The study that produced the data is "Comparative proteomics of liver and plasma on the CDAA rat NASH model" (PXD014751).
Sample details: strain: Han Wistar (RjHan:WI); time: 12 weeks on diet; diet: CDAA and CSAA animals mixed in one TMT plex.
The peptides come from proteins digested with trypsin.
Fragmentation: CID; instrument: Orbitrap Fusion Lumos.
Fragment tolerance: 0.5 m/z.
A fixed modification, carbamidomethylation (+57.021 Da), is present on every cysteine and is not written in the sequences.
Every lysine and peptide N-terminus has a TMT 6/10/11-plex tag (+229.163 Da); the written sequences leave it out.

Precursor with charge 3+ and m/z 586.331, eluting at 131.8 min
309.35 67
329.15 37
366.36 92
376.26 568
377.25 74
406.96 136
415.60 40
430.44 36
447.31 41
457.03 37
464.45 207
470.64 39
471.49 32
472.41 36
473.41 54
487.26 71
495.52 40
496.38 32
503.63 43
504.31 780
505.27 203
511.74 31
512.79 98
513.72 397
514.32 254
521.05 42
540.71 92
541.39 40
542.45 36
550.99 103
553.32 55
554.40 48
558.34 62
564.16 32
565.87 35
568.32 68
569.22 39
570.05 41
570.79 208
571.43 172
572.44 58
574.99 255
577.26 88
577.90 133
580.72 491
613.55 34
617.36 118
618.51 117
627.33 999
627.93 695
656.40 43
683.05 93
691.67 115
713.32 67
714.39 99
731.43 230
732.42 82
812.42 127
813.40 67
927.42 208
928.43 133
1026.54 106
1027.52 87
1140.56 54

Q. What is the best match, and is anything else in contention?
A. AEGPEVDVNLQK
Estimated probability: 0.99

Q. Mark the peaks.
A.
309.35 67 y3²⁺
329.15 37 ?
366.36 92 y4²⁺
376.26 568 y1
377.25 74 y1 iso1
406.96 136 b6²⁺
415.60 40 ?
430.44 36 ?
447.31 41 ?
457.03 37 ?
464.45 207 b7²⁺ or y6-H2O²⁺
470.64 39 ?
471.49 32 ?
472.41 36 ?
473.41 54 y6²⁺
487.26 71 ?
495.52 40 ?
496.38 32 ?
503.63 43 ?
504.31 780 y2
505.27 203 y2 iso1
511.74 31 ?
512.79 98 ?
513.72 397 b8²⁺
514.32 254 ?
521.05 42 ?
540.71 92 ?
541.39 40 ?
542.45 36 ?
550.99 103 ?
553.32 55 ?
554.40 48 ?
558.34 62 ?
564.16 32 ?
565.87 35 ?
568.32 68 ?
569.22 39 ?
570.05 41 ?
570.79 208 b9²⁺
571.43 172 ?
572.44 58 ?
574.99 255 ?
577.26 88 ?
577.90 133 ?
580.72 491 ?
613.55 34 ?
617.36 118 y3
618.51 117 ?
627.33 999 b10²⁺
627.93 695 ?
656.40 43 ?
683.05 93 ?
691.67 115 b11²⁺
713.32 67 b5
714.39 99 y4-NH3
731.43 230 y4
732.42 82 y4 iso1
812.42 127 b6
813.40 67 b6 iso1
927.42 208 b7
928.43 133 b7 iso1
1026.54 106 b8
1027.52 87 b8 iso1
1140.56 54 b9

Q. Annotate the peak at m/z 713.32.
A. You are looking at b5 at m/z 713.32, which corresponds to the first 5 residues (AEGPE), charge 1+.

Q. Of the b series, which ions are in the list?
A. b5, b6, b7, b8, b9, b10 and b11.

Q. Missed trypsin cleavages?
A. It has none.